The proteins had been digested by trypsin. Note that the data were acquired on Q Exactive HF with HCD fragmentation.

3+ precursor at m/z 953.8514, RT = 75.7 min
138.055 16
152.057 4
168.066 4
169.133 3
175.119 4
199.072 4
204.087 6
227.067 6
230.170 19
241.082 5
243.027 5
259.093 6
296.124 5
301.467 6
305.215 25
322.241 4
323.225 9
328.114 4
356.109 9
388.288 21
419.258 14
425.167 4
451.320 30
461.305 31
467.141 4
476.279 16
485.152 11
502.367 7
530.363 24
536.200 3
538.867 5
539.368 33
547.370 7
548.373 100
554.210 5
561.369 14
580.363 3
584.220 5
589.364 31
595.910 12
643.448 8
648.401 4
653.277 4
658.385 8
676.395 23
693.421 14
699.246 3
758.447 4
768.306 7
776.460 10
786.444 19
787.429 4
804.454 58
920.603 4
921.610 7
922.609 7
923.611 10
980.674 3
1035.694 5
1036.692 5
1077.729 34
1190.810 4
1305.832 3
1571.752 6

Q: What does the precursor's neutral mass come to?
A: The m/z less the proton mass (1.00728), all multiplied by 3, is 2858.532 Da.

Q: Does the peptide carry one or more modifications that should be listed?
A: Yes, it bears a TMTpro tag on the N-terminus, phosphorylation on S7, a TMTpro tag on K15 and a TMTpro tag on K17.

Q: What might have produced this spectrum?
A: {"[TMTpro]-NGLSQPS[Phospho]EEEVDIPK[TMTpro]PK[TMTpro]": "high, 99%"}

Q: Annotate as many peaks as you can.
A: 451.32 = y1, 548.37 = y2, 980.67 = y3, 1077.73 = y4, 539.37 = y4²⁺, 1190.81 = y5, 595.91 = y5²⁺, 1305.83 = y6, 419.26 = b1, 476.28 = b2, 589.36 = b3, 676.40 = b4, 804.45 = b5, 530.36 = y2-H2O, 658.39 = b4-H2O, 786.44 = b5-H2O, 787.43 = b5-NH3, 1571.75 = b12-H3PO4, 561.37 = a3, 648.40 = a4, 776.46 = a5, 241.08 = EE-H2O internal, 259.09 = EE internal, 643.45 = IPK[TMTpro] internal, 305.22 = intact tag

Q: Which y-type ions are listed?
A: y1, y2, y3, y4, y5 and y6.

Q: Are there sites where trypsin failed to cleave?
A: Count: 0.